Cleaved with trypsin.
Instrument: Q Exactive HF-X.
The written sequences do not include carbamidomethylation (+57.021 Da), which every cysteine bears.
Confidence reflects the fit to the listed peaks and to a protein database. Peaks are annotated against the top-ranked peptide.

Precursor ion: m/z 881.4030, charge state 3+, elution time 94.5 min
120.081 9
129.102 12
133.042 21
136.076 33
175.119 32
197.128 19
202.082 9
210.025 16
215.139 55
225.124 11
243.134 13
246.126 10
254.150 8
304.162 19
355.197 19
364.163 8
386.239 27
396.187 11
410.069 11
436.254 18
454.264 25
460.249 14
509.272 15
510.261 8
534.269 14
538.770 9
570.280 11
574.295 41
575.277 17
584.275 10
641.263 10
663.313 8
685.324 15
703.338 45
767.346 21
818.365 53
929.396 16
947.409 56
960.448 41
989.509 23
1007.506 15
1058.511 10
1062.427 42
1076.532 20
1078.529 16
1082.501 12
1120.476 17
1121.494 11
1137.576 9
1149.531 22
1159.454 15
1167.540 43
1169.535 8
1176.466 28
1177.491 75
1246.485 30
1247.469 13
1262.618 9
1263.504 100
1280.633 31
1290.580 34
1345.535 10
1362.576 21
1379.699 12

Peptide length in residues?
The peptide is 23 residues long.

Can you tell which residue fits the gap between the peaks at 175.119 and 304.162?
The gap amounts to 129.043; the matching residue is glutamate (E) at residue mass 129.043.

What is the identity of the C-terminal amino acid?
The residue is arginine (R).

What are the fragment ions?
175.119 y1, 304.162 y2, 460.249 y4, 574.295 y5, 703.338 y6, 818.365 y7, 947.409 y8, 1062.427 y9, 1176.466 y10, 1263.504 y11, 1362.576 y12, 243.134 b2, 1007.506 b9, 1167.540 b10, 584.275 b10^2, 1280.633 b11, 1379.699 b12, 1120.476 b20^2, 685.324 y6-H2O, 929.396 y8-H2O, 1159.454 y10-NH3, 1246.485 y11-NH3, 1345.535 y12-NH3, 225.124 b2-H2O, 396.187 b4-H2O, 509.272 b5-H2O, 510.261 b5-NH3, 989.509 b9-H2O, 1149.531 b10-H2O, 575.277 b10-H2O^2, 1262.618 b11-H2O, 215.139 a2, 202.082 SN internal, 133.042 imm(C(cam))

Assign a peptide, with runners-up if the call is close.
1. EIGNLLHETCIVSNDEDENGVER 0.99

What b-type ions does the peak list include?
b2, b9, b10, b11, b12 and b20.